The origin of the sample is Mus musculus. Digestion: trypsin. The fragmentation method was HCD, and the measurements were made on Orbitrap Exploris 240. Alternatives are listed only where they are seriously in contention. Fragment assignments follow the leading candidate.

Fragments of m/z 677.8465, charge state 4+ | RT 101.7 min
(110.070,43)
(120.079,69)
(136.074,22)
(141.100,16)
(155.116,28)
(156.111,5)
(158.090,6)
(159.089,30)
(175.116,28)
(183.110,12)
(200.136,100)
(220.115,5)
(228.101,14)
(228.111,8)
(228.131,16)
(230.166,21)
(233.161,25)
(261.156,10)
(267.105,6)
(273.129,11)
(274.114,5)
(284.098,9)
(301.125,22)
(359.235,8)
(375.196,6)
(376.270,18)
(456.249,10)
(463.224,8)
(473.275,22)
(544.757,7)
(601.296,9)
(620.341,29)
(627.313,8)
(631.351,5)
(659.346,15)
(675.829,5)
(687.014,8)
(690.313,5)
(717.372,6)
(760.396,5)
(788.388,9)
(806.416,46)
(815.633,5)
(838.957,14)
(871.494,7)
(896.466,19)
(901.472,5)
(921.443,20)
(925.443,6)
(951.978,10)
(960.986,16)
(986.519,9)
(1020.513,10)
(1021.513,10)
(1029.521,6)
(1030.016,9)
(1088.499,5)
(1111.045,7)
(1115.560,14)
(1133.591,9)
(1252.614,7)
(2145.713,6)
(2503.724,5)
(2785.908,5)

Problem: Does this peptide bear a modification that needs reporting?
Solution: Yes, it carries a TMT 6/10/11-plex tag on K10.

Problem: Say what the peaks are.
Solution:
a2+ 200.136
imm. F 120.079
y6+ 806.416
imm. H 110.070
imm. W 159.089
y5+ 620.341
y1+ 175.116
internal-IF-CO 233.161
y4+ 473.275
imm. Y 136.074
internal-YH 301.125
tag ion 230.166
y7+ 921.443
y13++ 896.466
b2+ 228.131
y14++ 960.986
internal-EDGK[TMT6plex] 659.346
y12++ 838.957
internal-YH-CO 273.129
y8+ 13C 1021.513
y8+ 1020.513
internal-IF 261.156
y4-NH3+ 456.249
b14++ 951.978
b6+ 788.388
y15++ 13C 1030.016
y9+ 1133.591
y3+ 359.235
y16++ 1111.045
y15++ 1029.521
b3+ 375.196
internal-HE 267.105
y1-NH3+ 158.090
a6+ 760.396

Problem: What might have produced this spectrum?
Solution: NIFIYHEDGK[TMT6plex]EIVDWFNALR, firm, 99%

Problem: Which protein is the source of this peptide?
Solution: ArfGAP with dual PH domains 1 (Adap1, E9PY16), residues 207 to 226.

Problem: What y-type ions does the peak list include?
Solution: y1, y3, y4, y5, y6, y7, y8, y9, y12, y13, y14, y15 and y16.

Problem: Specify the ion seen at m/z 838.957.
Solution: The peak at m/z 838.957 comes from y12++, that is, the last 12 residues (GKEIVDWFNALR), charge 2+.

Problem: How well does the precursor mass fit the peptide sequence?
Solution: Theoretical m/z 677.8563; mass error -14.5 ppm.